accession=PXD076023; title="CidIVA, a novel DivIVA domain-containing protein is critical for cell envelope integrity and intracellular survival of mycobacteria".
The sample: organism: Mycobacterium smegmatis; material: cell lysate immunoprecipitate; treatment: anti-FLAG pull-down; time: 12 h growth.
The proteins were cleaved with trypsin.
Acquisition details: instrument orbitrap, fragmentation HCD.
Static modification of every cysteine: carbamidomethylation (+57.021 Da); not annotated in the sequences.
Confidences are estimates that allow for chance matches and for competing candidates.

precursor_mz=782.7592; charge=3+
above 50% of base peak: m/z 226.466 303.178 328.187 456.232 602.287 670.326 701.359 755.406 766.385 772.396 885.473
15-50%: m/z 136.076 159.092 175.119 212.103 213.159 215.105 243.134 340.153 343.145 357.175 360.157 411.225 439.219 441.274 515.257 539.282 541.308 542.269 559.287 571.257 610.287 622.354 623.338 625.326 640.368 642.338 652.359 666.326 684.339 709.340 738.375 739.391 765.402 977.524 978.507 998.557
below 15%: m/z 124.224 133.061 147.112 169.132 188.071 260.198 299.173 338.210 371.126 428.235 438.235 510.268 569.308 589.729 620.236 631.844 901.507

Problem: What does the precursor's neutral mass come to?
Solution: With 1.00728 as the proton mass, (m/z − 1.00728) × 3 = 2345.256 Da.

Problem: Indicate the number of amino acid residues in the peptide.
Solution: It has 22 residues.

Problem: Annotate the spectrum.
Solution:
y1+ 175.119
b2+ 243.134
internal LAN 299.173
y2+ 303.178
b3-H2O+ 338.210
y4+ 515.257
y5+ 602.287
internal PTPENA 610.287
b6-H2O+ 622.354
b6-NH3+ 623.338
b6+ 640.368
y6+ 701.359
y7+ 772.396
y8+ 885.473
y9+ 998.557

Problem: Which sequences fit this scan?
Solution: EILANVPTPENAVLLAVSPDQR
Estimated probability: 0.99
Competing matches: none close

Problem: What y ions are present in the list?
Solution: y1, y2, y4, y5, y6, y7, y8 and y9.